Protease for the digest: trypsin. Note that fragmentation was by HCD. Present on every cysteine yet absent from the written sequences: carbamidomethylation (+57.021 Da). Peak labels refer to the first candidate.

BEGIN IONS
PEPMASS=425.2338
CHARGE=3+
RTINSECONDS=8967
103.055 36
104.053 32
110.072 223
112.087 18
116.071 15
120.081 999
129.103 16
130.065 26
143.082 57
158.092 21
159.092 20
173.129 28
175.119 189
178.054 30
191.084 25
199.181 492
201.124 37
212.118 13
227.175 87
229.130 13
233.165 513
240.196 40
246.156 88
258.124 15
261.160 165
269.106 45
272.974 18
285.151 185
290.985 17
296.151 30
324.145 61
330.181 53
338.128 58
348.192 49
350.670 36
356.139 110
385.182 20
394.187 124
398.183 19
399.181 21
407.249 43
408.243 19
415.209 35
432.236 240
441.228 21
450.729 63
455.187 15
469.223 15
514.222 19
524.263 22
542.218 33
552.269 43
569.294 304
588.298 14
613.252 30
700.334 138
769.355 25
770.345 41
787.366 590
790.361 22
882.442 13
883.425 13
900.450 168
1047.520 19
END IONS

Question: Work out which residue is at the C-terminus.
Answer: Arginine, R.

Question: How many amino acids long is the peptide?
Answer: 10 residues in total.

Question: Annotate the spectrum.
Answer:
| m/z | ion |
|---|---|
| 175.119 | y1 |
| 246.156 | y2 |
| 432.236 | y3 |
| 569.294 | y4 |
| 285.151 | y4 2+ |
| 700.334 | y5 |
| 350.670 | y5 2+ |
| 787.366 | y6 |
| 394.187 | y6 2+ |
| 900.450 | y7 |
| 450.729 | y7 2+ |
| 1047.520 | y8 |
| 524.263 | y8 2+ |
| 227.175 | b2 |
| 158.092 | y1-NH3 |
| 229.130 | y2-NH3 |
| 415.209 | y3-NH3 |
| 552.269 | y4-NH3 |
| 769.355 | y6-H2O |
| 770.345 | y6-NH3 |
| 385.182 | y6-H2O 2+ |
| 882.442 | y7-H2O |
| 883.425 | y7-NH3 |
| 199.181 | a2 |
| 173.129 | internal LS-CO |
| 201.124 | internal LS |
| 233.165 | internal LF-CO |
| 258.124 | internal WA |
| 261.160 | internal LF |
| 269.106 | internal MH |
| 296.151 | internal HW-CO |
| 324.145 | internal HW |
| 330.181 | internal FLS-H2O |
| 338.128 | internal SMH-H2O |
| 348.192 | internal FLS |
| 356.139 | internal SMH |
| 455.187 | internal MHW |
| 469.223 | internal LSMH |
| 542.218 | internal SMHW |
| 104.053 | imm. M |
| 110.072 | imm. H |
| 112.087 | imm. R-NH3 |
| 120.081 | imm. F |
| 159.092 | imm. W |

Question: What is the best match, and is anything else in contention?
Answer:
1. LLFLSMHWAR: 99%

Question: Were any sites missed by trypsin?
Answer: There are none.